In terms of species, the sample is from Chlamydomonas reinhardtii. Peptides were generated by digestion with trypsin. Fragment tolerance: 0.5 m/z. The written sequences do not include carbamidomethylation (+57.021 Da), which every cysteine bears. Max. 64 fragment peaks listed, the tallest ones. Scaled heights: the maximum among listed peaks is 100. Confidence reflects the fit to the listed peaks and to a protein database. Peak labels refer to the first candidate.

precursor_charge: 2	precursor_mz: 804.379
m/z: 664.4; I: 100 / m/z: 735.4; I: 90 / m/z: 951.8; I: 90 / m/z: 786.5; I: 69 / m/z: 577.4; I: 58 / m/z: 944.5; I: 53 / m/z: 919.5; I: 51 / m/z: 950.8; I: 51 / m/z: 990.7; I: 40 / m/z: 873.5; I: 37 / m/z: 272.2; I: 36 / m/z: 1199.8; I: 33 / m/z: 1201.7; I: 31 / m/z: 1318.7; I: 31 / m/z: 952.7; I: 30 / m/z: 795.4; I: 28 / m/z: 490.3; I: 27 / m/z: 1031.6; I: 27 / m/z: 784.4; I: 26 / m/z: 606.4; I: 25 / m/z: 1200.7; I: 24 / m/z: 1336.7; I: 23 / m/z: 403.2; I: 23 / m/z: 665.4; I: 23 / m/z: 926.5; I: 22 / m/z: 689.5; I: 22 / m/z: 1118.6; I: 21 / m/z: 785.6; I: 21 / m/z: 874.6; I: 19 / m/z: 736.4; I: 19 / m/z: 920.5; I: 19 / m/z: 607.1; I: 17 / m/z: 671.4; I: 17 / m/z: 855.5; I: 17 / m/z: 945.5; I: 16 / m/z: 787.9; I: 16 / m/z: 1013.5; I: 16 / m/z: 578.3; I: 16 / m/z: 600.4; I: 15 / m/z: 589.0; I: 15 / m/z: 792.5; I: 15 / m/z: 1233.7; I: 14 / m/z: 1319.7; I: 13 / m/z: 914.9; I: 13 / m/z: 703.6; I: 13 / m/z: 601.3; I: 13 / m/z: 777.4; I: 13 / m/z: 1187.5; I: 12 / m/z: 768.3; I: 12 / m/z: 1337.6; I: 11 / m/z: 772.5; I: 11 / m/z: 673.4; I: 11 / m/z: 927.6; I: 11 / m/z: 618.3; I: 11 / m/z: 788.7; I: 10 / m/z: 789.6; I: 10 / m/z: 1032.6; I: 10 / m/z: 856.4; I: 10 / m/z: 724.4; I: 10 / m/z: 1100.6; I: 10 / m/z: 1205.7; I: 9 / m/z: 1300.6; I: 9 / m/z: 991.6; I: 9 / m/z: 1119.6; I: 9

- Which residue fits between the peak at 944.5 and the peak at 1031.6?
  The difference is 87.1, which corresponds to serine (S), residue mass 87.0.

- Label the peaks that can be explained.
  272.2 y2 +PR, 403.2 y3 +M, 577.4 y5 +SS, 664.4 y6 +S, 735.4 y7 +A, 919.5 y9 +LA, 990.7 y10 +A, 1118.6 y11 +Q, 1233.7 y12 +D, 703.6 y14++ +TA, 618.3 b6, 689.5 b7 +A, 873.5 b9 +LA, 944.5 b10 +A, 1031.6 b11 +S, 1205.7 b13 +SS, 1336.7 b14 +M, 671.4 b7-H2O, 784.4 b8-H2O, 855.5 b9-H2O, 926.5 b10-H2O, 1013.5 b11-H2O, 1187.5 b13-H2O, 1318.7 b14-H2O, 490.3 b5 or y4, 1100.6 y11-H2O or b12-H2O, 795.4 precursor-H2O++, 578.3 y5 13C, 665.4 y6 13C, 736.4 y7 13C, 874.6 b9 13C, 920.5 y9 13C, 927.6 b10-H2O 13C, 945.5 b10 13C, 991.6 y10 13C, 1032.6 b11 13C, 1119.6 y11 13C, 1319.7 b14-H2O 13C, 1337.6 b14 13C

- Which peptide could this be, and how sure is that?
  AMTADQALAASSSMPR 0.99

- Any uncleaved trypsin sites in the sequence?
  None were missed.

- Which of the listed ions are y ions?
  y2, y3, y5, y6, y7, y9, y10, y11, y12 and y14.

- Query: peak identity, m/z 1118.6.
  The signal at m/z 1118.6 is annotated y11: the last 11 residues (QALAASSSMPR), charge 1+.